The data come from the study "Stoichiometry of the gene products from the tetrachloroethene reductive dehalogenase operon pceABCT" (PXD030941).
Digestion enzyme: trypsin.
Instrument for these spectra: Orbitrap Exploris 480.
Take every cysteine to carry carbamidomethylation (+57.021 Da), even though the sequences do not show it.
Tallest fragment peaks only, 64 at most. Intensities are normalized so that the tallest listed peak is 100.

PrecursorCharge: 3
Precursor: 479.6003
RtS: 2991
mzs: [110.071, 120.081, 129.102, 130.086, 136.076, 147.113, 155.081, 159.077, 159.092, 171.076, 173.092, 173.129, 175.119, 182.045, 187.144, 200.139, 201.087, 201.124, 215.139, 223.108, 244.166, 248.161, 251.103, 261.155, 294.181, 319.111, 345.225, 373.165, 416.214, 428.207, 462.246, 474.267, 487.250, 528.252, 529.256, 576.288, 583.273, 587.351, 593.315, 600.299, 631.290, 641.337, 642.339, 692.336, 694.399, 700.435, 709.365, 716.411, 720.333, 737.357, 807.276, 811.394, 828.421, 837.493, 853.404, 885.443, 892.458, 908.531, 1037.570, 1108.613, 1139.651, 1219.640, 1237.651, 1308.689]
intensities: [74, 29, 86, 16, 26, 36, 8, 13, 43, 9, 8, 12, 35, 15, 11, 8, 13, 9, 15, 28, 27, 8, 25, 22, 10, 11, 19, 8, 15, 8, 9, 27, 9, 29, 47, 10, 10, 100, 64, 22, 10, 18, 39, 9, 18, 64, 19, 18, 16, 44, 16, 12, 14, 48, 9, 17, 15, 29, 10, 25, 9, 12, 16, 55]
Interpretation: KAEAEAHILEGLR 99%
Mods: none
Theoretical neutral mass: 1435.7783 Da
Explained intensity: 44%
Bonds covered: 11 of 12
Termini: one end was not made by the enzyme
Peak annotations:
  110.071 imm(H)
  173.092 AE-CO internal
  175.119 y1+
  200.139 b2+
  201.087 AE internal
  294.181 y5++
  345.225 y3+
  474.267 y4+
  583.273 b6-NH3+
  587.351 y5+
  600.299 b6+
  700.435 y6+
  709.365 a7+
  720.333 b7-NH3+
  737.357 b7+
  837.493 y7+
  908.531 y8+
  1037.570 y9+
  1108.613 y10+
  1219.640 y11-H2O+
  1237.651 y11+
  1308.689 y12+